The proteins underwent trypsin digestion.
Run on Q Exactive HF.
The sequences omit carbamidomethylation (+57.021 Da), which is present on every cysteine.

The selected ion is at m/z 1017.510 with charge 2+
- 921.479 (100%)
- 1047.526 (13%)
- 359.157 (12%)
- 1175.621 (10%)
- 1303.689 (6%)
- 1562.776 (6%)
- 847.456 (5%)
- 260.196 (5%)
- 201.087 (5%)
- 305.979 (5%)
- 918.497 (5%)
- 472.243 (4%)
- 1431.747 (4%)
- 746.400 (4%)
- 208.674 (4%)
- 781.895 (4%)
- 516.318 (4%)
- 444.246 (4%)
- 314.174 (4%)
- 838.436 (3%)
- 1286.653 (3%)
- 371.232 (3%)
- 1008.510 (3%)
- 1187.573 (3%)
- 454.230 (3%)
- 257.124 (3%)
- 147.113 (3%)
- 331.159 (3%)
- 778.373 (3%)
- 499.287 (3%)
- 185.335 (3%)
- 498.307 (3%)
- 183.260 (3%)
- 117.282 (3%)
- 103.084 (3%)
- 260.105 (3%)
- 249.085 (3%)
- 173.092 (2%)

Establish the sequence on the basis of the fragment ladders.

Neutral mass 2033.005 Da (precursor m/z 1017.510, 2+).

y-ion series, C-terminus onward, starting at 19.018 (water plus a proton):
y1 147.113: +128.095 = K
y2 260.196: +113.083 = L/I
y4 516.318: +256.122 = a mass that would fit Q + Q
y6 746.400: +230.082 = a gap that may be E + T (this step gives no order)
y7 847.456: +101.056 = T
y8 918.497: +71.041 = A
y9 1047.526: +129.029 = E
y10 1175.621: +128.095 = K
y11 1303.689: +128.068 = Q
y12 1431.747: +128.058 = Q
y13 1562.776: +131.029 = M
Spacing between the final y ion and MH+: 471.24 = a gap of unknown composition

b series (read from the N-terminus; start 1.007, a proton):
b? 359.157: +358.150 = a gap of unknown composition
b? 472.243: +113.086 = L/I
b? 1187.573: +715.330 = a gap of unknown composition

The steps fix [358.150 Da]LMQQKEAT[230.082 Da][256.122 Da]LK, where a mass stands for residues that they leave open. Each L may be isoleucine.

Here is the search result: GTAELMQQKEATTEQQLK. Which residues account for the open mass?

GTAE accounts for the 358.150 gap (calc. 358.149).
TE accounts for the 230.082 gap (calc. 230.090).
QQ accounts for the 256.122 gap (calc. 256.117).
Total: 2033.010 Da calculated, 2033.005 Da from the precursor.

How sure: 99%
Explained peaks:
y1	147.113
y2	260.196
y4	516.318
y6	746.400
y7	847.456
y8	918.497
y9	1047.526
y10	1175.621
y11	1303.689
y12	1431.747
y13	1562.776
y13(2+)	781.895
y14(2+)	838.436
b4	359.157
b5	472.243
b11	1187.573
y3-NH3	371.232
y4-H2O	498.307
y4-NH3	499.287
y11-NH3	1286.653
b5-H2O	454.230
a4	331.159
a5	444.246
prec-H2O(2+)	1008.510
internal TA	173.092
internal AE	201.087
internal QQ	257.124
internal MQ	260.105
internal AEL	314.174